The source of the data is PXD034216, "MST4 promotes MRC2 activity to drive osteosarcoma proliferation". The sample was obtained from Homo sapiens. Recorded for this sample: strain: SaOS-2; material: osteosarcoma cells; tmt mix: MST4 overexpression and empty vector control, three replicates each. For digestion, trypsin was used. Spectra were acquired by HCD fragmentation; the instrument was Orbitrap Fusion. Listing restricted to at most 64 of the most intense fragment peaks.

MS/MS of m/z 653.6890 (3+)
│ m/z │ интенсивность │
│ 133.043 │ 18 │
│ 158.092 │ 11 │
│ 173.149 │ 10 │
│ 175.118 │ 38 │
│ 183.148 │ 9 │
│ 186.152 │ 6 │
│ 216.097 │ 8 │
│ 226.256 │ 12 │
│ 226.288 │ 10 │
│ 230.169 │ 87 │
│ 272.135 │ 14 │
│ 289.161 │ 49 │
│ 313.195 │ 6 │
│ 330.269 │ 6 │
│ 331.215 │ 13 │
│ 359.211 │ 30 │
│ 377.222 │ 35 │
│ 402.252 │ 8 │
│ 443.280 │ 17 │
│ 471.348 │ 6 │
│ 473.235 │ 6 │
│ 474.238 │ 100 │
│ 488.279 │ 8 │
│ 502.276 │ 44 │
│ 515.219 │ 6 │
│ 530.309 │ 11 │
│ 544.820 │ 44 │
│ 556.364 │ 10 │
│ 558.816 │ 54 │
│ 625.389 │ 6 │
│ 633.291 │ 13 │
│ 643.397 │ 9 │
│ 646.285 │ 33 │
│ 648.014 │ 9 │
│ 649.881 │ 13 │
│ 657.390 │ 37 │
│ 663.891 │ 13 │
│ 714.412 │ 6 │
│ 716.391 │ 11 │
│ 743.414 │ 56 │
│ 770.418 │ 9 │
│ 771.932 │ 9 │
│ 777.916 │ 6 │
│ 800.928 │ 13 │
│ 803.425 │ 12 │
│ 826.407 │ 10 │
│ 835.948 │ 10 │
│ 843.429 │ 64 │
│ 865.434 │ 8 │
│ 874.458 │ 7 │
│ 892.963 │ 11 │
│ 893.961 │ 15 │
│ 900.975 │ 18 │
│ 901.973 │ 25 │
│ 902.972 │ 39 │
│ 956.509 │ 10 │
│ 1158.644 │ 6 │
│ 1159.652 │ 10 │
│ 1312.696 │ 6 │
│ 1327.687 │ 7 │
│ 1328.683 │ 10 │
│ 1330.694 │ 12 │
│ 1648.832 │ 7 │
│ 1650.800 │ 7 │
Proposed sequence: (tmt)-EN(deam)GDK(tmt)IPITNENR (confidence 0.99)
PTMs: a TMT 6/10/11-plex tag on the N-terminus, deamidation on N2 and a TMT 6/10/11-plex tag on K5; Elemental formula: C77[13C]8H141N21[15N]2O29; Theoretical neutral mass: 1958.0475 Da; Error: -1.2 ppm; Explained intensity: 63%; Cleavages seen: 9 of 12; Protein match: Ubiquitin-protein ligase E3A (UBE3A, Q05086); Organism: Homo sapiens; Order not shown by the fragments: G3-D4, P7-I8, N10-E11
Annotation: 175.118 is y1+ +R, 289.161 is y2+ +N, 633.291 is y5+ +TNE, 843.429 is y7+ +PI, 956.509 is y8+ +I, 657.390 is y9++ +K(tmt), 743.414 is y11++ +GD, 800.928 is y12++ +N(deam), 359.211 is b1+ +(tmt)-E, 474.238 is b2+ +N(deam), 646.285 is b4+ +GD, 502.276 is b5++ +K(tmt), 558.816 is b6++ +I, 663.891 is b8++ +PI, 714.412 is b9++ +T, 835.948 is b11++ +NE, 892.963 is b12++ +N, 158.092 is y1-NH3+, 272.135 is y2-NH3+, 515.219 is y4-NH3+, 826.407 is y7-NH3+, 331.215 is a1+, 648.014 is precursor-NH3+++, 216.097 is TN internal, 471.348 is K(tmt)I internal, 530.309 is GDK(tmt) internal, 643.397 is GDK(tmt)I internal, 230.169 is whole tag